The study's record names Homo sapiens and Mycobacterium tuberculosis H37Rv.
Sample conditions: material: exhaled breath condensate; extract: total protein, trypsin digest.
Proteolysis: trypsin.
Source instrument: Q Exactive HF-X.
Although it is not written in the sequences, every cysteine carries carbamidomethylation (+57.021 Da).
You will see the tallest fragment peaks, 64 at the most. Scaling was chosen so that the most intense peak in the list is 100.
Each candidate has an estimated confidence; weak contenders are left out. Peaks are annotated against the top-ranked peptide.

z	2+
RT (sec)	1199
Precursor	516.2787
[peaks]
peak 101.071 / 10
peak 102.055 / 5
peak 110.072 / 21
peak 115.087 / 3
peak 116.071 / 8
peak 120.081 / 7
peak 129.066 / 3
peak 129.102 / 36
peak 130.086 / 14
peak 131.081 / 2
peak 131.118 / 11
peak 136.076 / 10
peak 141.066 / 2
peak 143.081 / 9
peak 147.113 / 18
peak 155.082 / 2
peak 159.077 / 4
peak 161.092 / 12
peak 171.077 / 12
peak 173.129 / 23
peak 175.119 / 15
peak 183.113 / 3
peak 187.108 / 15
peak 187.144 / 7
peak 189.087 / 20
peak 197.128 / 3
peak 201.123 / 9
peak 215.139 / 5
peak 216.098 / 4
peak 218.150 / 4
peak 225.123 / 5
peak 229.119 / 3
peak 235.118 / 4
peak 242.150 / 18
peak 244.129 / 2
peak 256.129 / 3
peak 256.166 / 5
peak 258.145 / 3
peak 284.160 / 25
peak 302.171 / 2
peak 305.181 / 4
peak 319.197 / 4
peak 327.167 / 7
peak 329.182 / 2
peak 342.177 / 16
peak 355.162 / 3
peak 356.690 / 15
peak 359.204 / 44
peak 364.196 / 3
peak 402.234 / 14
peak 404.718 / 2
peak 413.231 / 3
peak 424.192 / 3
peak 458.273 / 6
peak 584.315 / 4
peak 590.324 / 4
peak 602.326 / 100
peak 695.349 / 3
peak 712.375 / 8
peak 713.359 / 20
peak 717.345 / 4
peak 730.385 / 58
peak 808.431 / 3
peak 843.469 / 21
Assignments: 175.12 y1 | 359.20 y3 | 458.27 y4 | 602.33 y6 | 730.39 y7 | 843.47 y8 | 189.09 b2 | 302.17 b3 | 342.18 y3-NH3 | 584.32 y6-H2O | 712.38 y7-H2O | 713.36 y7-NH3 | 356.69 y7-H2O++ | 413.23 y8-H2O++ | 171.08 b2-H2O | 284.16 b3-H2O | 161.09 a2 | 187.14 internal-TL-CO | 197.13 internal-VP | 215.14 internal-TL | 216.10 internal-QS | 242.15 internal-LQ | 244.13 internal-SGV | 329.18 internal-LQS | 101.07 Imm-Q
Suggested sequence: STLQSGVPSR
Est. probability: 0.99
Mods: none
Molecular formula: C42H74N14O16
Matched intensity: 60%
Cleavages seen: 6 of 9
Precursor neutral mass: 1030.543 Da